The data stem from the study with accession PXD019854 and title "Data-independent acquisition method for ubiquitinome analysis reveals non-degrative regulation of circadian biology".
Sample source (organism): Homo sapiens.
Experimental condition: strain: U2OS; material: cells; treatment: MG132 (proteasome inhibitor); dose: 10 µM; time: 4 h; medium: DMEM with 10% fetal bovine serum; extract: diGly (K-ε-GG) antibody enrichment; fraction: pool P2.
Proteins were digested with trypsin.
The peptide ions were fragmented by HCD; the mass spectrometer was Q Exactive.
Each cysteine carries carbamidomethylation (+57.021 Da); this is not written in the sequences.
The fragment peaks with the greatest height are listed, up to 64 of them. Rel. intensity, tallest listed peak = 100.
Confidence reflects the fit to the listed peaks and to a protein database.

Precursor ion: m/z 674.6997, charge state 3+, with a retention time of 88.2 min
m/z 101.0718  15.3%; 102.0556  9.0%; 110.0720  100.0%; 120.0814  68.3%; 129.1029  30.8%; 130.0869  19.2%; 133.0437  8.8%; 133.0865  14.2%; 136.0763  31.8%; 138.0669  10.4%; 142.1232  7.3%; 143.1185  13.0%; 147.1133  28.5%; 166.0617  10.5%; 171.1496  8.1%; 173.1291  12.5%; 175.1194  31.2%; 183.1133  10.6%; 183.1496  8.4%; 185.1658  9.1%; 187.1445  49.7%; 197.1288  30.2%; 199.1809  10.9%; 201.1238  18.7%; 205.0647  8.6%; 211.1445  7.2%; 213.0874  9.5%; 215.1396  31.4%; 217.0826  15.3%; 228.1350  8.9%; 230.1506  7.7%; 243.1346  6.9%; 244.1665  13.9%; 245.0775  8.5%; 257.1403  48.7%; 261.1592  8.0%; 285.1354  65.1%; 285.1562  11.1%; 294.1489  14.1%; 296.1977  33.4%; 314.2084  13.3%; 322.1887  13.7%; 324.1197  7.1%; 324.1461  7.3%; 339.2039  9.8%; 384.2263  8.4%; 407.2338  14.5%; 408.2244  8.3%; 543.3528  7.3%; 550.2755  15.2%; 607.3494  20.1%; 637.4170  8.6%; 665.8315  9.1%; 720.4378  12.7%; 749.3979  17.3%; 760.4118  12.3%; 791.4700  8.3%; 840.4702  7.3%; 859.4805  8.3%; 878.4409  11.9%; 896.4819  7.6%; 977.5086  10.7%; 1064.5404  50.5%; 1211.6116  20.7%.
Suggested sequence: ITVVGVGAVGM[+15.9949]ACAISILM[+15.9949]K (90%)
Modifications: oxidation on M11 and oxidation on M19 | Formula: C87H156N22O26S3 | Monoisotopic mass: 2021.0723 Da | Error: +2.4 ppm | Intensity explained: 30% | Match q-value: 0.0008 | Protein match: L-lactate dehydrogenase A chain (LDHA, P00338) | Organism: Homo sapiens
Explained peaks: a2 187.14, b3-H2O 296.20, b2 215.14, y1-H2O 129.10, b2-H2O 197.13, y1 147.11, y5 607.35, y1-NH3 130.09, y3 407.23, y2 294.15, b3 314.21, y6 720.44, internal GVGA 285.16, internal VGA 228.14, C(cam) immonium 133.04, y7 791.47, y2-CH4SO 230.15, y5-CH4SO 543.35